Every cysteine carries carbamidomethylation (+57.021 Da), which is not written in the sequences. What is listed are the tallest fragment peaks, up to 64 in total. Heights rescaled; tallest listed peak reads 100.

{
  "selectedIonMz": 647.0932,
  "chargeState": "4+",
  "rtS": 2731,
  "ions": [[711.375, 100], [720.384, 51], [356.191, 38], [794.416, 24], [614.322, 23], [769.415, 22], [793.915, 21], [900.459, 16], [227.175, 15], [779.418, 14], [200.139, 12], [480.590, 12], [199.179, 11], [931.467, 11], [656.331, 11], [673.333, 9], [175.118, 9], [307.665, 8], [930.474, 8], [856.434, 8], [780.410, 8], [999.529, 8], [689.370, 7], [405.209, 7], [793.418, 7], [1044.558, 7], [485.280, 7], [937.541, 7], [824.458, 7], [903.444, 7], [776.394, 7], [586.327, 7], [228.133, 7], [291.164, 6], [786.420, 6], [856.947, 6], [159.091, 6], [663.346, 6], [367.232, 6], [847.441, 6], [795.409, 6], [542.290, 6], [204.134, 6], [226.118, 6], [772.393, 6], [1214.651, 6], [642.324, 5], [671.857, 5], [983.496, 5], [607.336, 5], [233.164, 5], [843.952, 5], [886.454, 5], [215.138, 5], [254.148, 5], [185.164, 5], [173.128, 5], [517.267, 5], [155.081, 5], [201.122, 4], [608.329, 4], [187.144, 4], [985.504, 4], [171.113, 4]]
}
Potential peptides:
1. NLKQGDIMVFPQGLLHFQ[Deamidated]INSGK | 0.50
2. NLKQGDIMVFPQ[Deamidated]GLLHFQINSGK | 0.40
The site of the modification is ambiguous.
Observed mass: 2584.344 Da
Fragment ions (top candidate): int. GL (171.113); int. LL-CO (199.179); a2 (200.139); y2 (204.134); int. PQ (226.118); int. LL (227.175); b2 (228.133); y3 (291.164); y4 (405.209); y13+++ (480.590); b6 (656.331); y12-NH3++ (663.346); y12++ (671.857); y13-H2O++ (711.375); y13++ (720.384); b7 (769.415); y7-H2O (776.394); y14++ (793.915); y7 (794.416); b8 (900.459); y8 (931.467); b9 (999.529); y9 (1044.558); y11 (1214.651)

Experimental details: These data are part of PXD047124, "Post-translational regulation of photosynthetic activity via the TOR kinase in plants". The biological material was derived from Nicotiana benthamiana. Experimental condition: material: leaf; treatment: vehicle (DMSO). Peptides were produced with trypsin as the protease. Fragmentation: HCD; instrument: Q Exactive.